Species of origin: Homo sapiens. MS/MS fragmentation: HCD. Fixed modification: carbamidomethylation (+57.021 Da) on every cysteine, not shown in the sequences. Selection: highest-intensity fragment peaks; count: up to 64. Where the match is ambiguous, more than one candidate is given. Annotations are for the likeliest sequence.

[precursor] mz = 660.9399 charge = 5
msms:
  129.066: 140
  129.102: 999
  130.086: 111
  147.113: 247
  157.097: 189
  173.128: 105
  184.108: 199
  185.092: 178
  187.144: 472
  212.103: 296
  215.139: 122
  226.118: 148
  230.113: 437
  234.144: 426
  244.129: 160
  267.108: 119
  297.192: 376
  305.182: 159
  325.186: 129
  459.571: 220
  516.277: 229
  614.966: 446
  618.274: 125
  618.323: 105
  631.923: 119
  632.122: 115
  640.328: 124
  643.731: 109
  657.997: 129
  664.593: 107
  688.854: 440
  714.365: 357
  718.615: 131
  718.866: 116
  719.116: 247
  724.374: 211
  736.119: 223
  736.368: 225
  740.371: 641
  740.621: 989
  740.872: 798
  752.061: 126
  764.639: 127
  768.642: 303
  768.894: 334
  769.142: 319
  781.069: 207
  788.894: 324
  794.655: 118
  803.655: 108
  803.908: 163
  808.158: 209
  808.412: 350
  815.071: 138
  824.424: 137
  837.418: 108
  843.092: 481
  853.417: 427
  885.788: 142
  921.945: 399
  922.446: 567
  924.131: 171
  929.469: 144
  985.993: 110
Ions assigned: 147.113 -> y1, 234.144 -> y2, 305.182 -> y3, 516.277 -> y5, 929.469 -> y9, 640.328 -> y12++, 688.854 -> y13++, 459.571 -> y13+++, 724.374 -> y14++, 788.894 -> y15++, 853.417 -> y16++, 921.945 -> y17++, 614.966 -> y17+++, 985.993 -> y18++, 714.365 -> y20+++, 752.061 -> y21+++, 781.069 -> y22+++, 843.092 -> y24+++, 885.788 -> y25+++, 924.131 -> y26+++, 129.066 -> b2, 230.113 -> b3, 129.102 -> y1-H2O, 130.086 -> y1-NH3, 212.103 -> b3-H2O, 325.186 -> b4-H2O, 226.118 -> internal-APG, 922.446 -> y17++ 13C
Peptide matches:
1) AGTLSTDKGESLGIKHEEAPGHRPTTNPNASK [high, 99%]
PTMs: none
Formula: C138H226N44O50
Precursor mass error: +4.1 ppm
Share of listed intensity explained: 49%
Bond coverage: 20 of 31
Order taken from the database: A1-G2, L4-T6, G9-E10, G13-I14, G21-R23, P24-N27, P28-N29